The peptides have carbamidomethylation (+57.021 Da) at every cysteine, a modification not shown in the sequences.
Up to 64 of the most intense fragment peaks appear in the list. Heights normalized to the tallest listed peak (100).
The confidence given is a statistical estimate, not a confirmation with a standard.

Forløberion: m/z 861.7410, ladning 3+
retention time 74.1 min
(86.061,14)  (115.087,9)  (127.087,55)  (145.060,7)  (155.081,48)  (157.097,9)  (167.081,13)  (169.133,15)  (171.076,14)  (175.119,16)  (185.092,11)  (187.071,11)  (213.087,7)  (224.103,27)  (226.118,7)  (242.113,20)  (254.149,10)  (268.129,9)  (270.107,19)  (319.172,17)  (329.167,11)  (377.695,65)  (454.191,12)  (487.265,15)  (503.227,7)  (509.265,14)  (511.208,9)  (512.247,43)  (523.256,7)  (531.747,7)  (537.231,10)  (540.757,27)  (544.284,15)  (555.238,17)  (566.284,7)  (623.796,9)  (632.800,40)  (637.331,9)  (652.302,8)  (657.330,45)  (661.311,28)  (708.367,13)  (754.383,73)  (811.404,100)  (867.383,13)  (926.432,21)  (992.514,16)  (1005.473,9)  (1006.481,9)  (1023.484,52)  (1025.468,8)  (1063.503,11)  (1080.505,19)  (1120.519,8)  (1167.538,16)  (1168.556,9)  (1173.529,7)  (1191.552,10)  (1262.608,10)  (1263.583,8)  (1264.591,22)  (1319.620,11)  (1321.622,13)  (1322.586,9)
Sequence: GEN[Deamidated]GPVGPTGPVGSAGPSGPN[Deamidated]GPPGPAGSR [85%]; alternatively anything else [15%]
Modified residues: deamidation on N3 and deamidation on N21
Formula: C108H167N33O41
Precursor mass error: +0.6 ppm
Explained intensity: 12%
Cleavages seen: 10 of 29
Measured neutral mass: 2582.201 Da
Residues the ladder does not order: N3-V6, G7-G10, P11-V12, S14-P24, P26-A27, G28-S29
Peak annotations:
(86.061,14)[n/a]  (115.087,9)[n/a]  (127.087,55)[n/a]  (145.060,7)[n/a]  (155.081,48)[n/a]  (157.097,9)[n/a]  (167.081,13)[n/a]  (169.133,15)[n/a]  (171.076,14)[n/a]  (175.119,16)[y1]  (185.092,11)[n/a]  (187.071,11)[b2]  (213.087,7)[n/a]  (224.103,27)[n/a]  (226.118,7)[n/a]  (242.113,20)[n/a]  (254.149,10)[n/a]  (268.129,9)[n/a]  (270.107,19)[n/a]  (319.172,17)[y3]  (329.167,11)[n/a]  (377.695,65)[n/a]  (454.191,12)[n/a]  (487.265,15)[y5]  (503.227,7)[n/a]  (509.265,14)[n/a]  (511.208,9)[n/a]  (512.247,43)[n/a]  (523.256,7)[n/a]  (531.747,7)[n/a]  (537.231,10)[b6-H2O]  (540.757,27)[n/a]  (544.284,15)[y6]  (555.238,17)[b6]  (566.284,7)[n/a]  (623.796,9)[n/a]  (632.800,40)[n/a]  (637.331,9)[n/a]  (652.302,8)[n/a]  (657.330,45)[n/a]  (661.311,28)[n/a]  (708.367,13)[n/a]  (754.383,73)[n/a]  (811.404,100)[n/a]  (867.383,13)[b10]  (926.432,21)[n/a]  (992.514,16)[n/a]  (1005.473,9)[n/a]  (1006.481,9)[y24-NH3^2]  (1023.484,52)[n/a]  (1025.468,8)[n/a]  (1063.503,11)[b12]  (1080.505,19)[n/a]  (1120.519,8)[b13]  (1167.538,16)[n/a]  (1168.556,9)[n/a]  (1173.529,7)[n/a]  (1191.552,10)[n/a]  (1262.608,10)[n/a]  (1263.583,8)[y29^2]  (1264.591,22)[n/a]  (1319.620,11)[n/a]  (1321.622,13)[n/a]  (1322.586,9)[n/a]

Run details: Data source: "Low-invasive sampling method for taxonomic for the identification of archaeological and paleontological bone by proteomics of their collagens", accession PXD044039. Sample conditions: material: bone. Protease: trypsin. Data were collected on Q Exactive Plus.